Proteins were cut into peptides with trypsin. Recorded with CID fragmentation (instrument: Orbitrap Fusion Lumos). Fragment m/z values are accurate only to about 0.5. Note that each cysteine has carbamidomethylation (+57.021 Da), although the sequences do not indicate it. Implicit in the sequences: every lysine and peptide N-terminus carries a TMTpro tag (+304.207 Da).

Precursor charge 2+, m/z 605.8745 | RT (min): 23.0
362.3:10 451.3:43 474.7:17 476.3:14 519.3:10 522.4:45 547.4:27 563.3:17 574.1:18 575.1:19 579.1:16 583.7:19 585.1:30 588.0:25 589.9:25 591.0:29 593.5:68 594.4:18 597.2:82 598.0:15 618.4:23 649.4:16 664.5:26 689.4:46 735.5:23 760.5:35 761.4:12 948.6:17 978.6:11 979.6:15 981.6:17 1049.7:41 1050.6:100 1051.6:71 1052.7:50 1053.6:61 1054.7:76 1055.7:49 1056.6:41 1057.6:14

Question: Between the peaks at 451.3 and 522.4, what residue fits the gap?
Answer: Gap: 71.1 | Match: alanine (A) | Residue mass: 71.0

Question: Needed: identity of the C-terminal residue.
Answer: The residue is lysine (K).

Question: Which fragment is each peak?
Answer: y1 451.3, y2 522.4, y3 593.5, y4 664.5, y5 735.5, b1 362.3, b2 476.3, b3 547.4, b4 618.4, b5 689.4, b6 760.5, a3 519.3, parent-H2O++ 597.2, y3 isotope 594.4, b6 isotope 761.4

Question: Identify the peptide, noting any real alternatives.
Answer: GNAAAAK (high, 99%)

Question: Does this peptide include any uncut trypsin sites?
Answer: It has none.

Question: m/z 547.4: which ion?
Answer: Assignment for m/z 547.4: b3, i.e. the first 3 residues (GNA), charge 1+.

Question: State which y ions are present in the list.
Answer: y1, y2, y3, y4 and y5.

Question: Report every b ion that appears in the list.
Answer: b1, b2, b3, b4, b5 and b6.